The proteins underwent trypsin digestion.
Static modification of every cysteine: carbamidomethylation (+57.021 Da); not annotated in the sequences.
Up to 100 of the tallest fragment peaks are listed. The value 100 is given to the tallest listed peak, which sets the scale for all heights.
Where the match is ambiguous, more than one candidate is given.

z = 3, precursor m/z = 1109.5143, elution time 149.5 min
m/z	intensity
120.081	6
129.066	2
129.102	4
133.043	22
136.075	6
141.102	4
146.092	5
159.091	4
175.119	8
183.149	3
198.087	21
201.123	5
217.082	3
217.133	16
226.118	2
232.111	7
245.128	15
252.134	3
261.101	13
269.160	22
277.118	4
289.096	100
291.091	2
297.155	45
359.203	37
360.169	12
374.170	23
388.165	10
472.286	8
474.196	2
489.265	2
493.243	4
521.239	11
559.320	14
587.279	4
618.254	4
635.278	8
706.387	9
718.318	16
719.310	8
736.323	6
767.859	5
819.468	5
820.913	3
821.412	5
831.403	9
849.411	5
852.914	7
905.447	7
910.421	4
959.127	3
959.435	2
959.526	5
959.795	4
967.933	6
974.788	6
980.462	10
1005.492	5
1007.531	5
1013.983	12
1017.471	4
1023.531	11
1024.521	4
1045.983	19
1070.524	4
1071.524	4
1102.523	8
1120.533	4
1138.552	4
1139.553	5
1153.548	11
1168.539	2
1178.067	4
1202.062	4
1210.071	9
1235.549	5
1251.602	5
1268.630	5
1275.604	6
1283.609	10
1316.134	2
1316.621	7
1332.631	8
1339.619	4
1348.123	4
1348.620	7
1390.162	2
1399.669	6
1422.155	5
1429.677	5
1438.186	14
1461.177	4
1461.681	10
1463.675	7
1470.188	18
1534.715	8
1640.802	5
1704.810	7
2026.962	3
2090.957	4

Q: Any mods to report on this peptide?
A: Yes. To report: oxidation on M24.

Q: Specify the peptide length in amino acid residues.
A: 31 residues.

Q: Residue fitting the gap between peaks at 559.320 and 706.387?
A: With a residue mass of 147.068, phenylalanine (F) matches the gap of 147.067.

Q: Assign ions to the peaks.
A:
289.096  b_3
359.203  y_3
374.170  internal PFE
133.043  immonium C(cam)
1045.983  y_20^2
1470.188  y_27^2
217.133  internal PF-CO
245.128  internal PF
559.320  y_5
1438.186  y_27-CH4SO^2
261.101  a_3
360.169  a_4
1013.983  y_20-CH4SO^2
1023.531  y_9
521.239  internal PFEF
1461.681  y_27-NH3^2
388.165  b_4
1283.609  y_24^2
706.387  y_6
1210.071  y_23^2
1332.631  y_12
472.286  y_4
1102.523  y_21^2
635.278  internal PFEFN
1534.715  y_14
175.119  y_1
852.914  y_16^2
1463.675  y_13
1348.620  y_25^2 13C
1704.810  y_16
736.323  internal PFEFNT
1399.669  y_13-CH4SO
1275.604  y_11
967.933  y_18^2
120.081  immonium F
1251.602  y_24-CH4SO^2
767.859  y_14^2
1268.630  y_12-CH4SO
959.526  y_9-CH4SO
819.468  y_7
821.412  y_16-CH4SO^2 13C
1139.553  y_10 13C
201.123  internal SL
1138.552  y_10
1120.533  y_10-H2O
1461.177  y_27-H2O^2
910.421  y_17^2
1070.524  y_21-CH4SO^2
1348.123  y_25^2
1178.067  y_23-CH4SO^2
1339.619  y_25-NH3^2
1017.471  y_19^2
2090.957  y_20
277.118  internal FE
820.913  y_16-CH4SO^2
2026.962  y_20-CH4SO
959.435  y_18-NH3^2
1316.134  y_25-CH4SO^2
129.066  b_2

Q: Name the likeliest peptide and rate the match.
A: AGCVPFEFNTIGVDDGIAMGHDGM[Oxidation]LFSLPSR
P(correct): 99%